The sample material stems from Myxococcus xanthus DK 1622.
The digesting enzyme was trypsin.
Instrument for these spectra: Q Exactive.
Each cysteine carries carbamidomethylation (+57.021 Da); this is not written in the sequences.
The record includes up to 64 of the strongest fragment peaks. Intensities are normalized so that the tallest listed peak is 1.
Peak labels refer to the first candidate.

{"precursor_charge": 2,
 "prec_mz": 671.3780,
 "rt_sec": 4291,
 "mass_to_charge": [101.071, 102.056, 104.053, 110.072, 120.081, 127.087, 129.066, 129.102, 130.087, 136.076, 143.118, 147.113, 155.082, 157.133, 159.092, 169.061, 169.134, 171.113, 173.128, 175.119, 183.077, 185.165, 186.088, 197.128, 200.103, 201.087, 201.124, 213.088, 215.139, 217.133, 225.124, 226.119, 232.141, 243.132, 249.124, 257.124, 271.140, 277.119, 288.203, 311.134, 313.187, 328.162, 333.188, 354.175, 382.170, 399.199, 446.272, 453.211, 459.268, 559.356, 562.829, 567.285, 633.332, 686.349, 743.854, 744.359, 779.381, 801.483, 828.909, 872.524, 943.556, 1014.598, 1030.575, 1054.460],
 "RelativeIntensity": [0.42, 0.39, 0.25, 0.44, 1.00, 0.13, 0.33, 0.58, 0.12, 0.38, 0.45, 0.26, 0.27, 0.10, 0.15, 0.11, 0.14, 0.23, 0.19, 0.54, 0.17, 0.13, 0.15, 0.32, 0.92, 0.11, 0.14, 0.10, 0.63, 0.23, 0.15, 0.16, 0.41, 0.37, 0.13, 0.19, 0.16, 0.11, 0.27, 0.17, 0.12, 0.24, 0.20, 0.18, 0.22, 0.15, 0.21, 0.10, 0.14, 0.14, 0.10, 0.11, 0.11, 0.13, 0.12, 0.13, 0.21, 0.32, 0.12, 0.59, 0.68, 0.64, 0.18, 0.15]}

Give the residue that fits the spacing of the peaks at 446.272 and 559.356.
The distance between the peaks is 113.084, which fits the residue mass of leucine or isoleucine (L/I), 113.084.

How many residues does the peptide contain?
It contains 14 residues.

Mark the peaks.
mz,ion
175.119,y1
232.141,y2
333.188,y3
446.272,y4
559.356,y5
801.483,y7
872.524,y8
943.556,y9
1014.598,y10
129.066,b2
200.103,b3
328.162,b4
399.199,b5
562.829,y11-18^2
311.134,b4-17
382.170,b5-17
453.211,b6-17
101.071,a2
257.124,int(GAQ)
271.140,int(AQA)
102.056,imm(E)

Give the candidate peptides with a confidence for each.
AGAQAAAELLLTGR
Probability: 99%

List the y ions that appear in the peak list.
y1, y2, y3, y4, y5, y7, y8, y9 and y10.